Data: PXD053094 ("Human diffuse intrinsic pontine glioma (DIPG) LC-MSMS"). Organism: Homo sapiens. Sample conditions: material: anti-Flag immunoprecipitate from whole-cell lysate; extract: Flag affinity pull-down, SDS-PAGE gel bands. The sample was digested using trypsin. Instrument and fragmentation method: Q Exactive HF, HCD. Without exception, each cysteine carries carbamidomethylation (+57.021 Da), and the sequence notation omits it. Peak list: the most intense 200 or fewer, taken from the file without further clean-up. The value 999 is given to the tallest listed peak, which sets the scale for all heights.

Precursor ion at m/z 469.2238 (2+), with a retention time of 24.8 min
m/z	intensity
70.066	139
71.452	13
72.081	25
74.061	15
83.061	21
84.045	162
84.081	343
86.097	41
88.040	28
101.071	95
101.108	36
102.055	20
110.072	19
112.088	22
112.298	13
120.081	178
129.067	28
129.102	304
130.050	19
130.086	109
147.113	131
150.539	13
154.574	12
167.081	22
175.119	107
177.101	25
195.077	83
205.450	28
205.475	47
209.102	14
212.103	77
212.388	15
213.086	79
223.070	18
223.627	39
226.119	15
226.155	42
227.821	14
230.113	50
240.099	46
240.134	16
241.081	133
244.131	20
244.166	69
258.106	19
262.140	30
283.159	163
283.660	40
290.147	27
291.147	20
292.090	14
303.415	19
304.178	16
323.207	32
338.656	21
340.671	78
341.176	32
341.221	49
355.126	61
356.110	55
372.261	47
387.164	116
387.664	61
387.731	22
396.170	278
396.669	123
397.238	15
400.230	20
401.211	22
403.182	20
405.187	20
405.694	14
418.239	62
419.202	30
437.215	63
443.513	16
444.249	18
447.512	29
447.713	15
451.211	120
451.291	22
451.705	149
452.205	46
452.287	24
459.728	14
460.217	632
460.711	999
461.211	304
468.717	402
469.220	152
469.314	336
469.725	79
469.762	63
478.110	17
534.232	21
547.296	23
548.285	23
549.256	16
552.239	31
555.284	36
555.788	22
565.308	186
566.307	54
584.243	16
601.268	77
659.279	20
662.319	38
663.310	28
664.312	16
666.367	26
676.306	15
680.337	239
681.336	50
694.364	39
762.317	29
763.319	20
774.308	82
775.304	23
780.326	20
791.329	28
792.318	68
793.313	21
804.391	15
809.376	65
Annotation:
* 147.113 = y1 +K
* 262.140 = y2 +D
* 418.239 = y3 +R
* 565.308 = y4 +F
* 283.159 = y4^2
* 680.337 = y5 +D
* 340.671 = y5^2
* 809.376 = y6 +E
* 405.187 = y6^2
* 258.106 = b2 +QE
* 676.306 = b5 +DFR
* 338.656 = b5^2
* 791.329 = b6 +D
* 396.170 = b6^2
* 129.102 = y1-H2O
* 130.086 = y1-NH3
* 244.131 = y2-H2O
* 400.230 = y3-H2O
* 401.211 = y3-NH3
* 547.296 = y4-H2O
* 548.285 = y4-NH3
* 662.319 = y5-H2O
* 663.310 = y5-NH3
* 240.099 = b2-H2O
* 241.081 = b2-NH3
* 355.126 = b3-H2O
* 356.110 = b3-NH3
* 659.279 = b5-NH3
* 774.308 = b6-NH3
* 387.164 = b6-H2O^2
* 101.071 = a1
* 230.113 = a2
* 460.217 = precursor-H2O^2
* 460.711 = precursor-NH3^2
* 469.220 = precursor^2
* 304.178 = FR internal
* 419.202 = DFR internal
* 534.232 = DFRD internal
* 84.045 = imm E-H2O
* 84.081 = imm K-NH3
* 88.040 = imm D
* 101.108 = imm K
* 102.055 = imm E
* 112.088 = imm R-NH3
* 120.081 = imm F
* 283.660 = y4^2 isotope
* 341.176 = y5^2 isotope
* 387.664 = b6-H2O^2 isotope
* 396.669 = b6^2 isotope
* 461.211 = precursor-NH3^2 isotope
* 469.725 = precursor^2 isotope
* 566.307 = y4 isotope
* 664.312 = y5-NH3 isotope
* 681.336 = y5 isotope
Rank 1: QEDFRDK 0.99
Formula: C39H60N12O15
Theoretical neutral mass: 936.4301 Da
Mass error: +3.1 ppm
Intensity explained: 66%
Bond coverage: 6 of 6
From protein: YLP motif-containing protein 1 (YLPM1, P49750)
Location: 1054-1060
Residues the ladder does not order: none